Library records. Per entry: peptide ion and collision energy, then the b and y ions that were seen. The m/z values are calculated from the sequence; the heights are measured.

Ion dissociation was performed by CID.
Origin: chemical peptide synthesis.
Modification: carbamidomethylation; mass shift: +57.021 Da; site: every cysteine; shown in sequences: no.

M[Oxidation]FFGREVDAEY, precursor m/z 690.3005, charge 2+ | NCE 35
295.111 39 b2
311.124 33 y2
328.155 7 b5++
382.161 19 y3
441.204 8 y7++
442.180 47 b3
442.210 47 b7++
497.188 33 y4
499.201 5 b4
499.724 63 b8++
535.242 161 b9++
543.249 13 y9++
596.256 12 y5
599.763 999 b10++
655.302 38 b5
725.299 6 y6
784.345 24 b6
881.400 8 y7
883.413 149 b7
938.421 49 y8
998.440 91 b8
1069.477 163 b9
1085.490 42 y9
1198.520 64 b10
1232.558 6 y10

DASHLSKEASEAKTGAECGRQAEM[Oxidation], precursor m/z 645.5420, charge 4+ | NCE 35
187.071 13 b2
206.085 3 b4++
247.129 8 b7+++
274.103 16 b3
290.143 18 b8+++
295.096 61 y2
306.143 6 b6++
342.833 15 b10+++
354.161 16 y6++
366.133 42 y3
370.190 43 b7++
409.526 31 b12+++
411.162 127 b4
434.176 94 y7++
434.712 185 b8++
452.225 47 b13+++
470.230 334 b9++
475.547 24 y13+++
494.192 56 y4
498.697 83 y8++
504.914 84 b15+++
513.746 133 b10++
518.561 45 y14+++
524.246 237 b5
528.594 40 b16+++
534.216 65 y9++
562.727 98 y10++
571.608 418 b17+++
578.267 217 b11++
611.278 183 b6
613.786 999 b12++
614.265 999 y17+++
650.293 51 y5
677.298 72 y12++
677.833 135 b13++
695.992 239 b20+++
707.314 333 y6
712.816 442 y13++
723.669 185 y20+++
728.357 98 b14++
738.678 393 b21+++
739.373 354 b7
756.868 350 b15++
769.355 174 y21+++
777.338 405 y14++
792.387 179 b16++
798.366 321 y22+++
820.854 804 y15++
822.045 333 y23+++
856.372 512 y16++
856.908 512 b17++
867.345 259 y7
868.416 167 b8
920.894 182 y17++
936.923 73 b18++
939.453 96 b9
965.434 17 b19++
984.941 11 y18++
996.387 50 y8
1026.485 19 b10
1028.457 32 y19++
1043.484 33 b20++
1067.424 11 y9
1084.999 11 y20++
1107.514 16 b21++
1124.446 35 y10
1143.032 7 b22++
1153.529 3 y21++
1155.528 43 b11
1197.045 1 y22++
1207.554 8 b23++
1225.494 23 y11
1226.565 45 b12
1232.563 2 y23++
1353.589 3 y12
1354.660 6 b13

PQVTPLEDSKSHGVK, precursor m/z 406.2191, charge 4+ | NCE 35
147.113 21 y1
147.425 21 y4+++
152.105 3 y3++
176.436 2 y5+++
219.134 5 y6+++
226.119 104 b2
246.181 11 y2
248.145 259 y7+++
264.150 13 y5++
286.487 65 y8+++
303.203 51 y3
325.187 102 b3
328.198 66 y6++
329.502 58 y9+++
367.196 21 y10+++
371.714 274 y7++
399.547 311 y11+++
426.235 324 b4
429.227 475 y8++
433.230 38 y12+++
440.262 56 y4
440.558 56 b12+++
466.253 44 y13+++
492.588 28 b14+++
493.749 999 y9++
523.287 373 b5
527.294 45 y5
548.288 3 b10++
550.291 246 y10++
598.817 436 y11++
636.372 141 b6
655.389 12 y6
660.333 2 b12++
738.378 1 b14++
742.421 11 y7
765.414 10 b7
857.448 2 y8
880.441 2 b8
986.490 1 y9

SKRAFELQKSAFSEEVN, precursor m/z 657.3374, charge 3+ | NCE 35
216.134 1 b2
232.129 16 y2
360.195 3 b6++
361.172 5 y3
372.235 1 b3
416.737 7 b7++
443.272 3 b4
480.767 16 b8++
490.214 4 y4
505.743 1 y9++
544.814 14 b9++
569.772 3 y10++
577.246 17 y5
588.330 11 b10++
590.341 5 b5
623.849 37 b11++
626.314 7 y11++
697.383 91 b12++
719.383 6 b6
724.315 9 y6
740.899 39 b13++
764.370 2 y13++
795.352 3 y7
799.888 3 y14++
805.420 99 b14++
832.468 8 b7
869.942 599 b15++
882.384 5 y8
919.476 999 b16++
960.526 6 b8
1010.479 4 y9
1088.621 2 b9
1138.537 1 y10
1246.690 1 b11